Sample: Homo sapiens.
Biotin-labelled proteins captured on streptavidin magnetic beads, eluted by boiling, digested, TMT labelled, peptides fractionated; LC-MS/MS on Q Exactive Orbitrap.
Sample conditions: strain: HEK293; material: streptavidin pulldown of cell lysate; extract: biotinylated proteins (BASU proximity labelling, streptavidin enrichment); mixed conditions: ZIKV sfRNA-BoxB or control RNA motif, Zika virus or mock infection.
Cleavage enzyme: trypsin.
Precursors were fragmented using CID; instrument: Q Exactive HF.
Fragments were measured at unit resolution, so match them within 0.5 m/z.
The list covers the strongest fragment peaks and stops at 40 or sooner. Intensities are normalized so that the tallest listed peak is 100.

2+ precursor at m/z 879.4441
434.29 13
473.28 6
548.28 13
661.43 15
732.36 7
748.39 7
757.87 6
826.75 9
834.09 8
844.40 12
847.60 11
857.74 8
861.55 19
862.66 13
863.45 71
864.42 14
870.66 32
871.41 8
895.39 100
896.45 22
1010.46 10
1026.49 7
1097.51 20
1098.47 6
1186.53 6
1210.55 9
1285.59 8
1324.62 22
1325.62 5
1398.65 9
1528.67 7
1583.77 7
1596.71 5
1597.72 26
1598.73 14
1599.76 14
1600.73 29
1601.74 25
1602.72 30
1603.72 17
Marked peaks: 473.28 y(4) | 732.36 y(6) | 895.39 y(7) | 1010.46 y(8) | 1097.51 y(9) | 1210.55 y(10) | 1324.62 y(11) | 434.29 b(1) | 548.28 b(2) | 661.43 b(3) | 748.39 b(4) | 863.45 b(5) | 1026.49 b(6) | 1186.53 b(7) | 1285.59 b(8) | 1398.65 b(9) | 1583.77 b(11) | 870.66 p-H2O 2+ | 871.41 p-NH3 2+ | 864.42 b(5) isotope | 896.45 y(7) isotope | 1098.47 y(9) isotope | 1325.62 y(11) isotope
Assignment: [TMTpro]-ENLSDYC[Carbamidomethyl]VLGQR 0.99
Molecular formula: C68[13C]7H121N19[15N]2O25S
Bonds covered: 10 of 11
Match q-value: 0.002
From protein: DNA-binding protein SATB2 (SATB2, Q9UPW6)
Position in protein: 240-251
Species: Homo sapiens
Observed mass: 1756.874 Da